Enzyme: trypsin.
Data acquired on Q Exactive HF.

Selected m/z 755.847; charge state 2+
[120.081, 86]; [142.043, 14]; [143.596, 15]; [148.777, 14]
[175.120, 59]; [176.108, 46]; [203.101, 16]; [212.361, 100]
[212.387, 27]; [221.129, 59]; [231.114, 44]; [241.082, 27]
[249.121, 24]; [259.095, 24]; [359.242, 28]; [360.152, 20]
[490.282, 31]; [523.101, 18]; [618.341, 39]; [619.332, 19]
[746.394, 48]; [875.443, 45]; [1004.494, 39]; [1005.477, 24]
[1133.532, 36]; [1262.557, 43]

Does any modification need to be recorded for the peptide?
Yes, it has propionylation on K10.

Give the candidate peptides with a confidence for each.
FTEEEEQQMK[+56.0262]R - 0.90

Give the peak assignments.
y1 175.12
y2 359.24
y3 490.28
y4 618.34
y5 746.39
y6 875.44
y7 1004.49
y8 1133.53
y9 1262.56
b2 249.12
b2-H2O 231.11
b3-H2O 360.15
a2 221.13
int(EE-H2O) 241.08
int(EE) 259.10
immonium F 120.08